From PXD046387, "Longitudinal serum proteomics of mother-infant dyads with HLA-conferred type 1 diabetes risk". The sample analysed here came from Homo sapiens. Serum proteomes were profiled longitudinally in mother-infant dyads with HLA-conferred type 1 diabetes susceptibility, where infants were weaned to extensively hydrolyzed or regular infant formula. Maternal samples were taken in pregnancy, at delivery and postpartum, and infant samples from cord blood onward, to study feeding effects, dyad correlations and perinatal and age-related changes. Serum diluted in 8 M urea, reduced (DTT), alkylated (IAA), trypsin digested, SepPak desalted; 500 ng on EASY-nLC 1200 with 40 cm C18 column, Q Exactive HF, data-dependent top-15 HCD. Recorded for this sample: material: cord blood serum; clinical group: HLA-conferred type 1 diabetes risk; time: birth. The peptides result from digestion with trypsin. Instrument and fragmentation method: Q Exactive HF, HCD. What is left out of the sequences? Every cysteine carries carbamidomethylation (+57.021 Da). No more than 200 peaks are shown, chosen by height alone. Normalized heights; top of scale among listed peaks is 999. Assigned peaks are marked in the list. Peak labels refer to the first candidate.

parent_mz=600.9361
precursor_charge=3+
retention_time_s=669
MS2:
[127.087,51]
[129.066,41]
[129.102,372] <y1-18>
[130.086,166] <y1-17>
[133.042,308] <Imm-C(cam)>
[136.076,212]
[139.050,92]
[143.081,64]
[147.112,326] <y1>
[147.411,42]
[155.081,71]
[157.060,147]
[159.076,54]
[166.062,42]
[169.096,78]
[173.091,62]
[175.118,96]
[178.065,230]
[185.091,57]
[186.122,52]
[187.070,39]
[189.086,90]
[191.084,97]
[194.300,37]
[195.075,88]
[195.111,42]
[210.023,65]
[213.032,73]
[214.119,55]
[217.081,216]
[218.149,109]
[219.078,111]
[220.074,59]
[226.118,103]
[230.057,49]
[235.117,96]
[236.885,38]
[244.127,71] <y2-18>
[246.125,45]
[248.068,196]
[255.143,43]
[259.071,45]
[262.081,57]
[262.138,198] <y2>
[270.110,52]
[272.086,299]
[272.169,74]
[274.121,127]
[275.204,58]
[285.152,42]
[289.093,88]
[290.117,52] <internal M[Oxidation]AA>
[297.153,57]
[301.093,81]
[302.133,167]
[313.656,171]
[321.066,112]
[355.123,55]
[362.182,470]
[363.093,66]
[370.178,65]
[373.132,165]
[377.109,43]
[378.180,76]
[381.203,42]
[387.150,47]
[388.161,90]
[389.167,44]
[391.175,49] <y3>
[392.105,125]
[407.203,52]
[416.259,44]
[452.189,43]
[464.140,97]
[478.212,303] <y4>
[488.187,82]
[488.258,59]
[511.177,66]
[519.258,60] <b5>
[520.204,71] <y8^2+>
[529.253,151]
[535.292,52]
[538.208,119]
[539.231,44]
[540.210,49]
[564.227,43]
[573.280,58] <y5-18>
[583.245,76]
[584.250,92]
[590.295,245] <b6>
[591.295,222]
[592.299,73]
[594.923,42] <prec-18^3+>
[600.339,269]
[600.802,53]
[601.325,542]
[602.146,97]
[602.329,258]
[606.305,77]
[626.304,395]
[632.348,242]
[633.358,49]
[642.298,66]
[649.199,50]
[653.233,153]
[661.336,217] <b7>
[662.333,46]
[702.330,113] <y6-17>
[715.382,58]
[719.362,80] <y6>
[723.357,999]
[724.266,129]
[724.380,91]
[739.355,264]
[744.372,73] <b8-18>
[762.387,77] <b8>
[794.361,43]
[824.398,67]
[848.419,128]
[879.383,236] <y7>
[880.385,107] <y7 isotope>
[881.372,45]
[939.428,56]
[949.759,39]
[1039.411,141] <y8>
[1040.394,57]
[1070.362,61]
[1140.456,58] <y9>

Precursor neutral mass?
First m/z − 1.00728, then × 3: 1799.786 Da.

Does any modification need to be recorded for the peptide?
Yes - oxidation on M2.

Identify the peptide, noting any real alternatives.
KM[Oxidation]AATAATCCQLSEDK - 0.99

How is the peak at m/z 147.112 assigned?
m/z: 147.112 | Ion: y1 | Description: the last residue (K), charge 1+

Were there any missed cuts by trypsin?
The count is 1, after K1.

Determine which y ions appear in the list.
y1, y2, y3, y4, y6, y7, y8 and y9.

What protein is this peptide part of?
Alpha-fetoprotein (AFP, P02771), residues 453 to 468.